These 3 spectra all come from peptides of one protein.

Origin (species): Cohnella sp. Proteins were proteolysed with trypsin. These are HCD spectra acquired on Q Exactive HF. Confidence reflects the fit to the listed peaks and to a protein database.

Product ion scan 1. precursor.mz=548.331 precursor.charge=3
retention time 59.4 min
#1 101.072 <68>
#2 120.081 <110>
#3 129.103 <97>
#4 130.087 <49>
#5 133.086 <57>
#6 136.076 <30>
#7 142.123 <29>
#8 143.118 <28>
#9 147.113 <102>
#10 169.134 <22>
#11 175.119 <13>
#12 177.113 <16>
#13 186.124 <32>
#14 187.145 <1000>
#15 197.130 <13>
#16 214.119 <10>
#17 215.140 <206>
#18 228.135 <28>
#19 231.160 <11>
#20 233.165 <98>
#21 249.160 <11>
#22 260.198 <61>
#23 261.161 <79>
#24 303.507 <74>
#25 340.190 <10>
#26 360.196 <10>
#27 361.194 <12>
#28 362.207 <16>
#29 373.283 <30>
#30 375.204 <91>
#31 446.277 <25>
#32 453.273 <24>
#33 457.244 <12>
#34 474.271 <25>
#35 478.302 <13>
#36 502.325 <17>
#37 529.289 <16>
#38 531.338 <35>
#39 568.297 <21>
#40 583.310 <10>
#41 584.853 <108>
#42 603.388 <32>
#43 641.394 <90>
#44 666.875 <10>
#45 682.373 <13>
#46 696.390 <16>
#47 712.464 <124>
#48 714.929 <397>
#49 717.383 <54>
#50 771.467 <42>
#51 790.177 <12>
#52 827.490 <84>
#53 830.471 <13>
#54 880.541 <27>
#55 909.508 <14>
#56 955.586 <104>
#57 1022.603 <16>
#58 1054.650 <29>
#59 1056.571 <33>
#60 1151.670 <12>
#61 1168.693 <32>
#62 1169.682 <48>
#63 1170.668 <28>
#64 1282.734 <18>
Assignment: TLFLNVKDPIELIK
Confidence: 0.99
Ions assigned: 187.145 [y3(2+)]; 714.929 [y12(2+)]; 215.140 [b2]; 712.464 [y6]; 120.081 [imm(F)]; 584.853 [y10(2+)]; 955.586 [y8]; 147.113 [y1]; 233.165 [int. LF-CO]; 129.103 [y1-H2O]; 375.204 [int. FLN]; 641.394 [y11(2+)]; 827.490 [y7]; 261.161 [int. LF]; 260.198 [y2]; 130.087 [y1-NH3]; 771.467 [y13(2+)]; 186.124 [int. NV-CO]; 1168.693 [y10]; 373.283 [y3]; 1054.650 [y9]; 228.135 [int. LN]; 474.271 [int. FLNV]; 453.273 [int. PIEL]; 502.325 [y4]; 362.207 [b3]; 197.130 [b2-H2O]; 457.244 [int. NVKD]; 1151.670 [y10-NH3]; 340.190 [int. PIE]; 214.119 [int. NV]

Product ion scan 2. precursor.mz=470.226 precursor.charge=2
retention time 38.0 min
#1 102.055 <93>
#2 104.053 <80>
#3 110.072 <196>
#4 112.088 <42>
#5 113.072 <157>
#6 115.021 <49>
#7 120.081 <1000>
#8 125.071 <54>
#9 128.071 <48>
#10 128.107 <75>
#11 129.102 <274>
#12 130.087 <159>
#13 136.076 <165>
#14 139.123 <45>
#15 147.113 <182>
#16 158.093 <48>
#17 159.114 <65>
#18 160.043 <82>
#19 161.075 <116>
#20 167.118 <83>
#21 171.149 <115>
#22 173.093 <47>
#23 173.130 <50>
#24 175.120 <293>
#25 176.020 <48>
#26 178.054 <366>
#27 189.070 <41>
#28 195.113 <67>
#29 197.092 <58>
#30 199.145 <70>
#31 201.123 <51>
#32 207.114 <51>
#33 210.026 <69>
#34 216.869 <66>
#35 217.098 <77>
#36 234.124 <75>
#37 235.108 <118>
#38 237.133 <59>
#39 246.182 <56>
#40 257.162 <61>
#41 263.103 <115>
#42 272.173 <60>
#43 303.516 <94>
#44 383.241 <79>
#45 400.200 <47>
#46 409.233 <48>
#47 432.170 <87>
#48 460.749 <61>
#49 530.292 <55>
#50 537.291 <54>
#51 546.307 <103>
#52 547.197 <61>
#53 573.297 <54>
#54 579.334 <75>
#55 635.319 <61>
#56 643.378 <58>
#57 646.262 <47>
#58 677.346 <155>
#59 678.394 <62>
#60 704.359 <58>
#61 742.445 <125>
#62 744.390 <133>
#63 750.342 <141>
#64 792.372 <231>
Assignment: FDMYHVK
Confidence: 0.99
Ions assigned: 120.081 [imm(F)]; 129.102 [y1-H2O]; 792.372 [y6]; 110.072 [imm(H)]; 147.113 [y1]; 136.076 [imm(Y)]; 130.087 [y1-NH3]; 677.346 [y5]; 235.108 [a2]; 263.103 [b2]; 546.307 [y4]; 432.170 [int. MYH]; 104.053 [imm(M)]; 383.241 [y3]; 547.197 [int. DMYH]; 246.182 [y2]; 400.200 [int. YHV]

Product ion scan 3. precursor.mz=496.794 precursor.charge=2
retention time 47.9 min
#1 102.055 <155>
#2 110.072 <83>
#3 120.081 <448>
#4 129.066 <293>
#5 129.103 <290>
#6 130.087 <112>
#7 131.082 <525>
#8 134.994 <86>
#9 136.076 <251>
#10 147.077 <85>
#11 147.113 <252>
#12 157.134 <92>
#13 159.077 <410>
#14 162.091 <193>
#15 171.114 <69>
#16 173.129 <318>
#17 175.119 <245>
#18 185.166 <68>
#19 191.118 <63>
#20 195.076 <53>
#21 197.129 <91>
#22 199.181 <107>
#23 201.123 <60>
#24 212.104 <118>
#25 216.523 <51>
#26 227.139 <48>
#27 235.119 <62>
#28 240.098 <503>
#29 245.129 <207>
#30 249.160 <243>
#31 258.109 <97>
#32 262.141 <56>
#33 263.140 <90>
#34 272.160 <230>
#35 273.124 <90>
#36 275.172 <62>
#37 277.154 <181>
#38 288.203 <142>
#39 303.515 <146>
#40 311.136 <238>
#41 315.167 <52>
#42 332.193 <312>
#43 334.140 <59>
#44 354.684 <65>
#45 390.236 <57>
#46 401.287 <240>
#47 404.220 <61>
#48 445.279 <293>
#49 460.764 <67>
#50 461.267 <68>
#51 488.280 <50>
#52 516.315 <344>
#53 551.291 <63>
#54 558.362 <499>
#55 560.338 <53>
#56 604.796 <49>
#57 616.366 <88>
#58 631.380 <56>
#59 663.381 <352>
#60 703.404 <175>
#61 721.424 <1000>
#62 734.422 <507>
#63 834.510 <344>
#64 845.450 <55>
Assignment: SAIYLLGQK
Confidence: 0.99
Ions assigned: 721.424 [y6]; 131.082 [a2]; 558.362 [y5]; 159.077 [b2]; 834.510 [y7]; 332.193 [y3]; 445.279 [y4]; 129.103 [y1-H2O]; 147.113 [y1]; 136.076 [imm(Y)]; 272.160 [b3]; 130.087 [y1-NH3]; 275.172 [y2]; 315.167 [y3-NH3]; 488.280 [p-NH3(2+)]

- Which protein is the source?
  DUF47 family protein (KB449_24400, A0ABT6TQB3, Cohnella hashimotonis).

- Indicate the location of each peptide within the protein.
  FDMYHVK (96-102), SAIYLLGQK (124-132), TLFLNVKDPIELIK (161-174).

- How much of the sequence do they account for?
  Covered residues: 30/204 (15%).